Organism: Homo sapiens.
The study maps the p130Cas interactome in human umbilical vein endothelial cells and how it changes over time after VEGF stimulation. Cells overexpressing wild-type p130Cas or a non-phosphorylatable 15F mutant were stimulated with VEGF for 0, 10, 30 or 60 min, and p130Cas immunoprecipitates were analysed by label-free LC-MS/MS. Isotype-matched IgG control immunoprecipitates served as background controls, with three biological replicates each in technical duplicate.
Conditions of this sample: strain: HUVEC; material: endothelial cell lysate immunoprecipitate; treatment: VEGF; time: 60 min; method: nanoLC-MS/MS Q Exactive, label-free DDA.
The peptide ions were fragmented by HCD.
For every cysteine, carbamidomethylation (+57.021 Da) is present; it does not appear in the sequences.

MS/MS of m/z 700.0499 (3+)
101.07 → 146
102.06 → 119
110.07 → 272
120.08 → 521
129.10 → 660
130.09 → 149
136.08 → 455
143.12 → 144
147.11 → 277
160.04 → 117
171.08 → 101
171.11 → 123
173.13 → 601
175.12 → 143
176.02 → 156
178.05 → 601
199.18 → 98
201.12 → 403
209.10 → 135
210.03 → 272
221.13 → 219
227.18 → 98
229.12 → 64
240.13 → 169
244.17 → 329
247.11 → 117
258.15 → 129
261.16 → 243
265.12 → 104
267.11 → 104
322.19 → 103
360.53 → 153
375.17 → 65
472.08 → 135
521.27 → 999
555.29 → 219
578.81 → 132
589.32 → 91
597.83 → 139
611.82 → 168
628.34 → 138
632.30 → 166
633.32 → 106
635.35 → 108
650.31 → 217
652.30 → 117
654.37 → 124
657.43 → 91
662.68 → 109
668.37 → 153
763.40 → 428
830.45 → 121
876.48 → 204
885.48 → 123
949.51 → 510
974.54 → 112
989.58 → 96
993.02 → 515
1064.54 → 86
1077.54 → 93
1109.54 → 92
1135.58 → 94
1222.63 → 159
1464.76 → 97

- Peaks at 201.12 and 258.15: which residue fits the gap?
  With a residue mass of 57.02, glycine (G) matches the gap of 57.03.

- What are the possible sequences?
  LSGAGEHLKTDLLLEPYNK (prob. 99%)

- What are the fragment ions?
  102.06 imm E, 110.07 imm H, 129.10 y1-H2O+, 130.09 y1-NH3+, 136.08 imm Y, 147.11 y1+, 173.13 a2+, 199.18 internal-LL-CO, 201.12 b2+, 227.18 internal-LL, 229.12 internal-DL, 240.13 b3-H2O+, 258.15 b3+, 261.16 y2+, 267.11 internal-EH, 375.17 internal-PYN, 521.27 y4+, 555.29 b11++, 611.82 b12++, 632.30 y5-H2O+, 650.31 y5+, 652.30 b7+, 668.37 b13++, 763.40 y6+, 876.48 y7+, 885.48 y15++, 949.51 y17++, 989.58 y8+, 993.02 y18++, 1109.54 b11+, 1222.63 b12+

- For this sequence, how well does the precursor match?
  m/z calculated: 700.0441. Resulting error: +8.2 ppm.

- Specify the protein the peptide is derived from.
  Myosin-9 (MYH9, P35579), residues 281 to 299.

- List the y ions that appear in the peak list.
  y1, y2, y4, y5, y6, y7, y8, y15, y17 and y18.